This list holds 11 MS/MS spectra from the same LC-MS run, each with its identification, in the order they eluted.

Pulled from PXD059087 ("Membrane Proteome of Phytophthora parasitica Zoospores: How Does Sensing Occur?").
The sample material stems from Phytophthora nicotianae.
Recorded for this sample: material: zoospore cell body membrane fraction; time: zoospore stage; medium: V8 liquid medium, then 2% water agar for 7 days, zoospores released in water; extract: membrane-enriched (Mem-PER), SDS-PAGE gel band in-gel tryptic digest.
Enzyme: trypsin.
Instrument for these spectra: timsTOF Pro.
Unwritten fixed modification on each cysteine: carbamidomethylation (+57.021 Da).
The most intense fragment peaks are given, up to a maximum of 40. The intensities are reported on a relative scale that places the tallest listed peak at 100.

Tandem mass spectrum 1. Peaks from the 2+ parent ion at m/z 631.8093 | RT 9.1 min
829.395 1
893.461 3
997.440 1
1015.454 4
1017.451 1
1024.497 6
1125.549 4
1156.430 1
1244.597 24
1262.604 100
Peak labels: 893.461: y9, 1024.497: y10, 1125.549: y11, 829.395: b8, 1015.454: b10, 997.440: b10-18, 1262.604: p
Plausible peptides:
* HTMSTSAIADTK | 90%

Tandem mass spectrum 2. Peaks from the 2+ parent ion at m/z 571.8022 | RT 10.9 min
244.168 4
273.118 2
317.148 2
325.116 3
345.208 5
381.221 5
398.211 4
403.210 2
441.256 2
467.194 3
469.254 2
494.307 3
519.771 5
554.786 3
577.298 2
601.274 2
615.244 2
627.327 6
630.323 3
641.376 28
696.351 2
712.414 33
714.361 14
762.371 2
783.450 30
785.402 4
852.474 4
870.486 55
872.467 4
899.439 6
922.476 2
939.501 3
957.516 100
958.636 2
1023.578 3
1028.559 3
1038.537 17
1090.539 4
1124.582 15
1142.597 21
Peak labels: 244.168: y2, 381.221: y3, 494.307: y4, 641.376: y5, 712.414: y6, 783.450: y7, 870.486: y8, 957.516: y9, 1028.559: y10, 273.118: b3, 762.371: b8, 899.439: b9, 852.474: y8-18, 939.501: y9-18, 1142.597: p, 317.148: int. ASSA, 469.254: int. AFLH
Plausible peptides:
* NASSAAFLHPK | 99%

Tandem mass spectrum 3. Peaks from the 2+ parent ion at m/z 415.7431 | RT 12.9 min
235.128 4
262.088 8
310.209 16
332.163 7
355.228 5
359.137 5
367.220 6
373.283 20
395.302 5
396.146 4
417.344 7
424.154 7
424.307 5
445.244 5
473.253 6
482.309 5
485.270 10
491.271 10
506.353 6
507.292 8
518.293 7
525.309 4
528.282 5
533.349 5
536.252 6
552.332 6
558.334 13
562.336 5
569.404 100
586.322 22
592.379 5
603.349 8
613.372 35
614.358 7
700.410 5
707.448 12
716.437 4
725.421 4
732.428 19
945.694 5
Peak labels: 373.283: y3, 569.404: y5, 716.437: y6, 262.088: b2, 359.137: b3, 507.292: b5-64
Plausible peptides:
* NM(+15.99)PVLIK | 90%

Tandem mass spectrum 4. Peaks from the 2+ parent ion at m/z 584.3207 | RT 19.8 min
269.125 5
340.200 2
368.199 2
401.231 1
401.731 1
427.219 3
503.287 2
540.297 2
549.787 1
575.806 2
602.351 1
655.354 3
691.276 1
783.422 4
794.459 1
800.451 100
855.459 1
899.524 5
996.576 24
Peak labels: 503.287: y4, 602.351: y5, 800.451: y7, 899.524: y8, 996.576: y9, 269.125: b3, 368.199: b4, 783.422: y7-17, 340.200: a4, 575.806: p-17^2+, 427.219: int. PTVE
Plausible peptides:
* GNPVPTVELNK | 99%

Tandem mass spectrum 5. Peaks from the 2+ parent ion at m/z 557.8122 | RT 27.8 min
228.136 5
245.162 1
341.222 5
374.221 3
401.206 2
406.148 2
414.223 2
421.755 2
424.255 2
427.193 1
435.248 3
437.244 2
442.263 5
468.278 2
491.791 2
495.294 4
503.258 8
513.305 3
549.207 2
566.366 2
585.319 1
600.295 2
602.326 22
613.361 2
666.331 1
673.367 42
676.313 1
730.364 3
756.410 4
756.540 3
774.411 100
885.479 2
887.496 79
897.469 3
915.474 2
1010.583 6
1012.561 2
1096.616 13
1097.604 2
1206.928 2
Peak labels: 374.221: y3, 503.258: y4, 602.326: y5, 673.367: y6, 774.411: y7, 887.496: y8, 228.136: b2, 341.222: b3, 442.263: b4, 513.305: b5, 756.410: y7-18, 435.248: y8-18^2+, 491.791: y9-18^2+, 424.255: b4-18, 495.294: b5-18, 401.206: int. TAVE
Plausible peptides:
* NLLTAVEQAR | 99%

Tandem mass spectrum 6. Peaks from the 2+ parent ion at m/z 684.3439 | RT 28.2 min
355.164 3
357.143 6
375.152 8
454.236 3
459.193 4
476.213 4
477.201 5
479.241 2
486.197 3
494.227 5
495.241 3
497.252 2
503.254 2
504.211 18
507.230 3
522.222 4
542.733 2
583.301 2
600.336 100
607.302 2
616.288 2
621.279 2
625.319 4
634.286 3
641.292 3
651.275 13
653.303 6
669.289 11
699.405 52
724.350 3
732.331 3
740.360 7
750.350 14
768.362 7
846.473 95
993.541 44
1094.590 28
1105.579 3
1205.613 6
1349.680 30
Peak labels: 600.336: y5, 699.405: y6, 846.473: y7, 993.541: y8, 1094.590: y9, 375.152: b4, 522.222: b5, 669.289: b6, 768.362: b7, 1205.613: y10-18, 357.143: b4-18, 504.211: b5-18, 651.275: b6-18, 750.350: b7-18, 494.227: a5, 641.292: a6, 740.360: a7, 355.164: int. PEQ
Plausible peptides:
* GSETFFVPEQVK | 90%

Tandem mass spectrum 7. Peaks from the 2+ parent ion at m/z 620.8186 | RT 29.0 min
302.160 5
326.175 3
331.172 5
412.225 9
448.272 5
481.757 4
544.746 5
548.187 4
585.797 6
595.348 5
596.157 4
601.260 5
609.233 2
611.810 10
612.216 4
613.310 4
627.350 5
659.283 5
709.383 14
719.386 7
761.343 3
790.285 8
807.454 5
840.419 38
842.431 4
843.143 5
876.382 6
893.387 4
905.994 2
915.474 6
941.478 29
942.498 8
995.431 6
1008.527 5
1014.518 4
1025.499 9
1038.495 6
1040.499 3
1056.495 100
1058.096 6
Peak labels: 448.272: y4, 595.348: y5, 709.383: y6, 840.419: y7, 941.478: y8, 1056.495: y9, 1038.495: y9-18, 876.382: b8-18, 611.810: p-18^2+
Plausible peptides:
* ALDTMNFTSIK | 99%

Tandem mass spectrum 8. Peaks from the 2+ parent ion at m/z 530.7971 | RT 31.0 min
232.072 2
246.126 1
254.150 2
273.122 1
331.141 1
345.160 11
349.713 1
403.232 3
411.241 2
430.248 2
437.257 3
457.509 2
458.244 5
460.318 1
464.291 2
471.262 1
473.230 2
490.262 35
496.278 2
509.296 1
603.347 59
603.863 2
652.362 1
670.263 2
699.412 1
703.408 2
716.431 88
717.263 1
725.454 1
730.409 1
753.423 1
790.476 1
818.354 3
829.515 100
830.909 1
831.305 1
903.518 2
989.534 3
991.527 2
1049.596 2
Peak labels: 403.232: y3, 490.262: y4, 603.347: y5, 716.431: y6, 829.515: y7, 232.072: b2, 345.160: b3, 458.244: b4, 273.122: y2-17, 349.713: y6-18^2+, 430.248: a4
Plausible peptides:
* ACLLLSLDR | 99%

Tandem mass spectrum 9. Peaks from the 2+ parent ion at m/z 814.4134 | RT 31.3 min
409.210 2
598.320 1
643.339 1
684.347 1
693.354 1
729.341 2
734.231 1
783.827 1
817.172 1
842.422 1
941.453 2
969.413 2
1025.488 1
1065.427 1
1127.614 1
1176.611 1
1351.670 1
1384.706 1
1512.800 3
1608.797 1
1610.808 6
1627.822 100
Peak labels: 409.210: y3, 1127.614: y9, 1384.706: y11, 1512.800: y12, 729.341: b6, 842.422: b7, 684.347: y11-17^2+, 1627.822: p
Plausible peptides:
* DKQEEVLTLYFDK | 90%

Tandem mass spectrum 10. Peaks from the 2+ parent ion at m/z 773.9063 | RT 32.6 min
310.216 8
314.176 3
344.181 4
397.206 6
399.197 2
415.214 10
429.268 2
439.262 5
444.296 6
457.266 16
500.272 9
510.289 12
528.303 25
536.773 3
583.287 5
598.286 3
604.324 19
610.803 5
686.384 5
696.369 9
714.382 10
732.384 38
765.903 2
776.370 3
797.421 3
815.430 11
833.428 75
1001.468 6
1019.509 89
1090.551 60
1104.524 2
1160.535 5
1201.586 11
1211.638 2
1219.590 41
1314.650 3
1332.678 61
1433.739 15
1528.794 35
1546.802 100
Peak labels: 444.296: y4, 604.324: y5, 732.384: y6, 833.428: y7, 1019.509: y8, 1090.551: y9, 1219.590: y10, 1332.678: y11, 457.266: b4, 528.303: b5, 714.382: b6, 815.430: b7, 1160.535: b10, 536.773: y9-18^2+, 1201.586: y10-18, 310.216: b3-18, 510.289: b5-18, 696.369: b6-18, 797.421: b7-18, 429.268: a4, 686.384: a6, 1546.802: p, 344.181: int. TIE
Plausible peptides:
* ITIEAWTQCGLVR | 99%

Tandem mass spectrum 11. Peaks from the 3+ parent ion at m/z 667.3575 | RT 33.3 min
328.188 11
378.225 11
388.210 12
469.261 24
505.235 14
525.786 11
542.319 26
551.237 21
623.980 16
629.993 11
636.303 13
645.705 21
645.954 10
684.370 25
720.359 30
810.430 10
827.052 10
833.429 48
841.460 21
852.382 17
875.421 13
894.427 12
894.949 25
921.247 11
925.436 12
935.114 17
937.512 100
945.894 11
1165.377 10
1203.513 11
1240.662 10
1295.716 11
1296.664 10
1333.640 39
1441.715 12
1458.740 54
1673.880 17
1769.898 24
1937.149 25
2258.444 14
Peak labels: 684.370: y6, 937.512: y9, 469.261: y9^2+, 1458.740: y13, 328.188: b3, 542.319: b5, 1441.715: y13-17, 1769.898: y16-18
Plausible peptides:
* IVDTIYQVMPGVLTEHGK | 90%